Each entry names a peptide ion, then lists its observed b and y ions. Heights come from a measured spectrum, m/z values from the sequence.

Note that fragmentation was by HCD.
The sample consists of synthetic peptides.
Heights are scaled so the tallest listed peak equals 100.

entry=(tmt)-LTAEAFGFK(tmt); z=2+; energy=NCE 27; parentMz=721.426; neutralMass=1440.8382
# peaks
343.25,97.0 "b1"
376.28,49.0 "y1"
444.30,47.0 "b2"
515.34,32.0 "b3"
523.34,15.0 "y2"
580.37,80.0 "y3"
644.38,100.0 "b4"
715.42,52.0 "b5"
727.43,68.0 "y4"
798.47,67.0 "y5"
862.49,51.0 "b6"
927.51,50.0 "y6"
998.55,28.0 "y7"
1066.58,24.0 "b8"
1099.60,85.0 "y8"
END

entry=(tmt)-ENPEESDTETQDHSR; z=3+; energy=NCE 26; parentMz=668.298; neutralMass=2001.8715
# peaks
175.12,6.0 "y1"
200.11,3.0 "y3²⁺"
257.62,2.0 "y4²⁺"
262.15,12.0 "y2"
321.65,1.0 "y5²⁺"
359.21,7.0 "b1"
372.18,17.0 "y6²⁺"
399.21,28.0 "y3"
436.70,4.0 "y7²⁺"
473.26,100.0 "b2"
487.22,15.0 "y8²⁺"
514.24,19.0 "y4"
544.73,5.0 "y9²⁺"
570.31,2.0 "b3"
588.25,7.0 "y10²⁺"
642.30,20.0 "y5"
652.77,2.0 "y11²⁺"
END

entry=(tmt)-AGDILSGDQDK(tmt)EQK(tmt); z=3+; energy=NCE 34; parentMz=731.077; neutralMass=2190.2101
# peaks
301.21,18.5 "b1"
358.23,5.6 "b2"
376.28,29.6 "y1"
473.26,100.0 "b3"
495.82,87.1 "y4²⁺"
504.33,18.5 "y2"
553.33,3.7 "y5²⁺"
586.34,20.4 "b4"
617.36,48.1 "y6²⁺"
633.38,11.1 "y3"
699.42,27.8 "b5"
703.39,9.3 "y8²⁺"
746.90,11.1 "y9²⁺"
779.93,5.6 "b11²⁺"
786.46,7.4 "b6"
803.45,7.4 "y10²⁺"
844.45,7.4 "b12²⁺"
859.99,16.7 "y11²⁺"
908.48,3.7 "b13²⁺"
917.50,5.6 "y12²⁺"
946.01,7.4 "y13²⁺"
958.50,29.6 "b8"
990.63,5.6 "y4"
1086.56,5.6 "b9"
1201.59,14.8 "b10"
END

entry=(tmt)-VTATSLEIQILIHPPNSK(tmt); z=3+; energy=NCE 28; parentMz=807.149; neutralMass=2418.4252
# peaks
386.23,25.0 "y5²⁺"
454.76,25.0 "y6²⁺"
674.40,8.3 "y4"
771.46,100.0 "y5"
802.49,8.3 "b6"
825.00,50.0 "b13²⁺"
908.52,16.7 "y6"
931.53,16.7 "b7"
END

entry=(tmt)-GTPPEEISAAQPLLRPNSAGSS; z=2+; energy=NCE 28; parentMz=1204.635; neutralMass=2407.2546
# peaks
287.19,7.4 "b1"
388.24,85.1 "b2"
619.27,14.9 "y7"
711.39,14.9 "b5"
775.37,7.4 "y8"
840.43,18.1 "b6"
895.50,20.2 "b15²⁺"
953.51,17.0 "b7"
962.49,4.3 "y19²⁺"
1001.05,5.3 "b17²⁺"
1001.54,4.3 "y10"
1011.02,100.0 "y20²⁺"
1040.55,7.4 "b8"
1044.57,4.3 "b18²⁺"
1061.54,5.3 "y21²⁺"
1080.09,10.6 "b19²⁺"
1098.59,30.9 "y11"
1108.60,4.3 "b20²⁺"
1111.58,10.6 "b9"
1152.11,16.0 "b21²⁺"
1182.62,50.0 "b10"
1226.65,8.5 "y12"
1297.69,8.5 "y13"
1310.68,24.5 "b11"
1455.76,11.7 "y15"
1568.84,6.4 "y16"
END

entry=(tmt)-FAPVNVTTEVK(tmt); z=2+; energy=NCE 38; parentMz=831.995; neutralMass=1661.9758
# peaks
376.28,51.0 "y1"
377.24,100.0 "b1"
448.28,80.0 "b2"
453.28,2.0 "y6²⁺"
475.34,26.0 "y2"
545.33,5.0 "b3"
604.39,10.0 "y3"
644.40,8.0 "b4"
705.43,11.0 "y4"
758.44,16.0 "b5"
806.48,19.0 "y5"
857.51,8.0 "b6"
905.55,5.0 "y6"
958.56,4.0 "b7"
1019.59,8.0 "y7"
1059.60,3.0 "b8"
1118.66,3.0 "y8"
1188.65,4.0 "b9"
1215.71,16.0 "y9"
1286.75,4.0 "y10"
1287.71,4.0 "b10"
END

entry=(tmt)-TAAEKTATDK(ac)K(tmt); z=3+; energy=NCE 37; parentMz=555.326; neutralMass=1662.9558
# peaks
273.69,12.0 "y2²⁺"
331.21,7.0 "y3²⁺"
365.72,8.0 "b5²⁺"
376.28,75.0 "y1"
381.73,10.0 "y4²⁺"
416.24,6.0 "b6²⁺"
451.76,3.0 "b7²⁺"
546.38,88.0 "y2"
661.41,53.0 "y3"
730.43,20.0 "b5"
762.46,100.0 "y4"
831.48,7.0 "b6"
833.49,22.0 "y5"
902.51,6.0 "b7"
934.54,13.0 "y6"
1118.59,2.0 "b9"
END